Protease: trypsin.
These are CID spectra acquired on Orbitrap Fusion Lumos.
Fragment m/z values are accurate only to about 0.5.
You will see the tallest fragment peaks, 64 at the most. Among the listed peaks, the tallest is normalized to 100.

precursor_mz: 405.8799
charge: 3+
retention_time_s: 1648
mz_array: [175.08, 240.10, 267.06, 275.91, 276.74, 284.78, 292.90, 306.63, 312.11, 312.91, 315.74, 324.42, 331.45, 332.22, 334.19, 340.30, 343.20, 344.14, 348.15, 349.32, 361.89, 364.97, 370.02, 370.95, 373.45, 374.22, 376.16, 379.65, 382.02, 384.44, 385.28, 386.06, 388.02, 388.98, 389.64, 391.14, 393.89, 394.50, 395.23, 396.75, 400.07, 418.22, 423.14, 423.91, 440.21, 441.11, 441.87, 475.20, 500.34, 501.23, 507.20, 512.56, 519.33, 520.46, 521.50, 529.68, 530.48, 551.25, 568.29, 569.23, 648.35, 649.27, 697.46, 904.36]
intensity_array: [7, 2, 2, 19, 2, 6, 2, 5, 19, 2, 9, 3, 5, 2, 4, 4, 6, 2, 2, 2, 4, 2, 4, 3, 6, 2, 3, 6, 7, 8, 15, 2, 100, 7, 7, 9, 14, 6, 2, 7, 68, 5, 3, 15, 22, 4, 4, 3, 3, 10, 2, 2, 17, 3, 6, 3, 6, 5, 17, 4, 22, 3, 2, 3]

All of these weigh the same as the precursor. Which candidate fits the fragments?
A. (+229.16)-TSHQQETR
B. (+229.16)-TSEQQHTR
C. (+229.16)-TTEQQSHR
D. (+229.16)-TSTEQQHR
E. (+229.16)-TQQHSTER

D = (+229.16)-TSTEQQHR. Ion matches (b and y): 7 for A, 6 for B, 5 for C, 14 for D and 4 for E.

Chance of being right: 99%
Fragment assignments: 648.35 -> b4 | 440.21 -> y3 | 312.11 -> y2 | 568.29 -> y4 | 519.33 -> b3 | 501.23 -> b3-H2O | 315.74 -> b4-H2O(2+) | 391.14 -> y6-NH3(2+) or y6-H2O(2+) | 175.08 -> y1 | 284.78 -> y4(2+) | 418.22 -> b2 | 569.23 -> y4+i | 441.11 -> y3+i | 520.46 -> b3+i | 649.27 -> b4+i | 904.36 -> b6 | 349.32 -> y5(2+) | 697.46 -> y5